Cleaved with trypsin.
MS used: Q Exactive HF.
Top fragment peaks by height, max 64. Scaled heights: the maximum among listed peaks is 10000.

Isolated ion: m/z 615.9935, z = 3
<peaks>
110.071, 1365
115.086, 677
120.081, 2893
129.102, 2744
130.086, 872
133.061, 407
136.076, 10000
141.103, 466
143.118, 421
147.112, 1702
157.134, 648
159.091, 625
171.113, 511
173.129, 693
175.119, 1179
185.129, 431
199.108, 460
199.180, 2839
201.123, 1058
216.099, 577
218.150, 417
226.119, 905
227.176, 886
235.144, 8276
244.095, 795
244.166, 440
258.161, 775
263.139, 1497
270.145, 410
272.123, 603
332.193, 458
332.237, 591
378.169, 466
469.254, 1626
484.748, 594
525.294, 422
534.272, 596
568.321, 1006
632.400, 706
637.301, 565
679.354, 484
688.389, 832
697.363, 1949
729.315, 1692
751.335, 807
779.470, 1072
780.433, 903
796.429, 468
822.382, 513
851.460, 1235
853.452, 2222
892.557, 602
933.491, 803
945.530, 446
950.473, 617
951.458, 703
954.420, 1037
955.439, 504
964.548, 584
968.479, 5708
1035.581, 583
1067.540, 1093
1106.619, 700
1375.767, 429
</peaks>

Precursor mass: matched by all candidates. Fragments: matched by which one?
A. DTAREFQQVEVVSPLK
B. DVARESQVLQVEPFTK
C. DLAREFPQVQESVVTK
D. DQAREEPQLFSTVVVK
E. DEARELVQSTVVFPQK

Candidate D. The matched b and y ions number 1 for A, 1 for B, 1 for C, 10 for D and 1 for E.

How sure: 99%
Ion assignments:
- y1, 147.112
- y3++, 173.129
- y6, 632.400
- y7, 779.470
- y8, 892.557
- y12, 1375.767
- y12++, 688.389
- b2, 244.095
- b6, 729.315
- b8, 954.420
- y1-H2O, 129.102
- y1-NH3, 130.086
- a2, 216.099
- immonium F, 120.081